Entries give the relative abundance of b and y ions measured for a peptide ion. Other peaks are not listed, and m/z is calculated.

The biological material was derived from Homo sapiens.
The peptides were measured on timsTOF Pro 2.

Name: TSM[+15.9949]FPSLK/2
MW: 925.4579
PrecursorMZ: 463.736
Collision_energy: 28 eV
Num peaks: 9
260.197 9 y2+
336.122 22 b3+
347.229 46 y3+
444.282 100 y4+
483.191 25 b4+
580.244 9 b5+
591.350 61 y5+
738.385 41 y6+
825.417 67 y7+

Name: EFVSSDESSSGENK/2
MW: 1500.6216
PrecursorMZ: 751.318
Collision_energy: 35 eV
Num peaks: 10
277.118 52 b2+
376.187 60 b3+
390.198 22 y3+
447.220 100 y4+
534.252 68 y5+
621.284 88 y6+
708.316 62 y7+
837.358 42 y8+
952.385 26 y9+
1126.449 76 y11+

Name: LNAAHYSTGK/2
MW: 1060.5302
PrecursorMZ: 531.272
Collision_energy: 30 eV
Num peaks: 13
228.134 60 b2+
299.171 62 b3+
370.208 33 b4+
392.214 92 y4+
507.267 61 b5+
555.277 100 y5+
692.336 69 y6+
757.363 14 b7+
763.373 59 y7+
834.410 52 y8+
858.410 16 b8+
915.432 52 b9+
948.453 32 y9+

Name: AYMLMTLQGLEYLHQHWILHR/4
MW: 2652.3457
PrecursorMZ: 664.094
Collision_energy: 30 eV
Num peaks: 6
235.108 100 b2+
362.716 69 y5++
822.942 85 y12++
851.452 42 y13++
861.484 67 y6+
915.482 73 y14++

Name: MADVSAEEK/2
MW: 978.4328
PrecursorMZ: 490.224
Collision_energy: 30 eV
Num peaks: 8
276.155 38 y2+
318.112 72 b3+
405.198 23 y3+
476.235 42 y4+
563.267 67 y5+
662.336 100 y6+
777.362 86 y7+
848.400 75 y8+

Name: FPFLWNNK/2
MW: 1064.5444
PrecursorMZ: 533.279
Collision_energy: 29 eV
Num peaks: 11
245.128 46 b2+
261.156 100 y2+
375.199 49 y3+
392.197 9 b3+
505.281 19 b4+
561.278 91 y4+
674.362 70 y5+
691.360 45 b5+
805.403 41 b6+
821.430 86 y6+
918.483 20 y7+

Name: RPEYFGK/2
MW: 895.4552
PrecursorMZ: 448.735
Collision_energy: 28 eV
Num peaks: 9
204.134 47 y2+
254.161 17 b2+
351.203 21 y3+
383.204 60 b3+
514.266 35 y4+
546.267 100 b4+
693.336 41 b5+
740.361 16 y6+
750.357 45 b6+